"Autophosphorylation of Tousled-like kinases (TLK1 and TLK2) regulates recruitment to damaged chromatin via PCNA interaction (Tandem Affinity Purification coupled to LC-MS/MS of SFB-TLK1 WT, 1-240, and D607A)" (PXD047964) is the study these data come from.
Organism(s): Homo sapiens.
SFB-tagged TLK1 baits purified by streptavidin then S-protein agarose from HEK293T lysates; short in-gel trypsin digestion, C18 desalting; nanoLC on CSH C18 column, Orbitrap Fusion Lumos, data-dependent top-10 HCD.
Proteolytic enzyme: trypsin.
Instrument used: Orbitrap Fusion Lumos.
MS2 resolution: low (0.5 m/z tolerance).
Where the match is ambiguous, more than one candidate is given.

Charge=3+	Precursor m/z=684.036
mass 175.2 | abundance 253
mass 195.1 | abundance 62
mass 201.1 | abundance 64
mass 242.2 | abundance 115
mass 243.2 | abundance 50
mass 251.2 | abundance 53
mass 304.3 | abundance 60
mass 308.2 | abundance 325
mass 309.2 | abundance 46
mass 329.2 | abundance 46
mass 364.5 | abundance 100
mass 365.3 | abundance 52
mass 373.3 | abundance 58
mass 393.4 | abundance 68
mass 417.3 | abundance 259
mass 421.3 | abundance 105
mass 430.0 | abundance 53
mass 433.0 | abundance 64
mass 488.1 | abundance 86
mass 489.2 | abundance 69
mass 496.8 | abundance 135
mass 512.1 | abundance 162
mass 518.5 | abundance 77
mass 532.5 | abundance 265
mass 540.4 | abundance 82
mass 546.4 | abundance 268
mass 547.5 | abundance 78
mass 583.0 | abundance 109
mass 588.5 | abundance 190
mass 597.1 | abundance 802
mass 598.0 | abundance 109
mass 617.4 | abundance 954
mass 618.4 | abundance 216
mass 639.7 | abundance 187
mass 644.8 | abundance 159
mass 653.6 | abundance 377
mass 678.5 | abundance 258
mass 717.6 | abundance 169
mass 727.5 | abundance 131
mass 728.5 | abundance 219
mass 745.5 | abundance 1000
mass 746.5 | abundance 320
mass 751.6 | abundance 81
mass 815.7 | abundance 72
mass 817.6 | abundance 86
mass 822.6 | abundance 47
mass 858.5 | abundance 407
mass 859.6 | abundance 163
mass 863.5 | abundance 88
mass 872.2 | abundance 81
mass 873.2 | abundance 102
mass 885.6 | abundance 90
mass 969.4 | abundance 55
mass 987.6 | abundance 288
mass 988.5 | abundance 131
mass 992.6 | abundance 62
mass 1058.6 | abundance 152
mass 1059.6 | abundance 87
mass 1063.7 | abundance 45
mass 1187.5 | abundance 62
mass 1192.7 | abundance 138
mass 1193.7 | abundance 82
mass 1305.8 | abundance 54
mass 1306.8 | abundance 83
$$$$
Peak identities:
y1 +R	175.2
y2 +E	304.3
y3 +L	417.3
y4 +E	546.4
y5 +A	617.4
y6 +Q	745.5
y6^2	373.3
y7 +I	858.5
y7^2	430.0
y8 +E	987.6
y9 +A	1058.6
y10 +E	1187.5
y12^2 +K[Carbamidomethyl]E	751.6
y13^2 +K	815.7
y14^2 +L	872.2
y16^2 +GH	969.4
b3 +LGH	308.2
b4 +L	421.3
b8	992.6
b8^2	496.8
b9 +A	1063.7
b9^2	532.5
b10 +E	1192.7
b10^2	597.1
b11 +I	1305.8
b11^2	653.6
b12^2 +Q	717.6
b14^2 +AE	817.6
y6-18	727.5
y6-17	728.5
b8-18^2	488.1
a4	393.4
y4 isotope	547.5
y5 isotope	618.4
y6 isotope	746.5
y7 isotope	859.6
y8 isotope	988.5
y9 isotope	1059.6
b10 isotope	1193.7
Sequence: LGHLKK[Carbamidomethyl]EEAEIQAELER
Est. probability: 50%
Competing matches: LGHLK[Carbamidomethyl]KEEAEIQAELER (15%); LGHLKKE[Carbamidomethyl]EAEIQAELER (10%)
Measured neutral mass: 2049.086 Da